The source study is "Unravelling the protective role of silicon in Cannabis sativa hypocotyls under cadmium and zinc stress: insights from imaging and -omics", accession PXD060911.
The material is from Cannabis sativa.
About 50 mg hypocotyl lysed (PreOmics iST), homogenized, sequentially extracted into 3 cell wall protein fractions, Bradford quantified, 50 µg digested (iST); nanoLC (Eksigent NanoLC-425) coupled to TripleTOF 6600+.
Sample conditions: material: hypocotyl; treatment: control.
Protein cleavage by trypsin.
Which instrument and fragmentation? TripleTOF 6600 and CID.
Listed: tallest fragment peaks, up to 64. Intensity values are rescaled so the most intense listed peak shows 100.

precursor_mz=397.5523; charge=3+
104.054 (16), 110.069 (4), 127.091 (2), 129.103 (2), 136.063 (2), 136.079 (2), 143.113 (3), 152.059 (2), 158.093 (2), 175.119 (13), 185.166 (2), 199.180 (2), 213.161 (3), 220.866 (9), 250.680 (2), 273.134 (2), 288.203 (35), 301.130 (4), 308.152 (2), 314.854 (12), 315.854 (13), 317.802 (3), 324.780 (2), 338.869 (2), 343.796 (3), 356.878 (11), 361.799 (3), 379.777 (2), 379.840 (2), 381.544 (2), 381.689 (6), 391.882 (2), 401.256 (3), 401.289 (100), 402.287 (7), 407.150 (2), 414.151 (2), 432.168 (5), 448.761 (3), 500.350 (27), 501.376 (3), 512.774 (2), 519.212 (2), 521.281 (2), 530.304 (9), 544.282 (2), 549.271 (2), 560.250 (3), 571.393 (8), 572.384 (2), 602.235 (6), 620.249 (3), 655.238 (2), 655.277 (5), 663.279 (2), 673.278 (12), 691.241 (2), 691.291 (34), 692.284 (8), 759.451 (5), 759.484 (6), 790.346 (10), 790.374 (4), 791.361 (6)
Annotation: 175.12 [y1], 288.20 [y2], 401.29 [y3], 500.35 [y4], 250.68 [y4++], 571.39 [y5], 759.48 [y7], 448.76 [y8++], 530.30 [y9++], 432.17 [b3], 519.21 [b4], 620.25 [b5], 691.29 [b6], 790.35 [b7], 158.09 [y1-NH3], 521.28 [y9-H2O++], 414.15 [b3-H2O], 602.24 [b5-H2O], 673.28 [b6-H2O], 391.88 [precursor-NH3+++], 185.17 [VL-CO internal], 213.16 [VL internal], 273.13 [YH-CO internal], 301.13 [YH internal], 104.05 [M immonium], 110.07 [H immonium], 402.29 [y3 isotope], 692.28 [b6 isotope], 791.36 [b7 isotope]
ID: MYHSTAVLLR 99%
PTMs: none
Chemical formula: C53H87N15O14S
Calculated mass: 1189.6278 Da
Matched intensity: 72%
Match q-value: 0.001
Order not fixed by the main ion series: none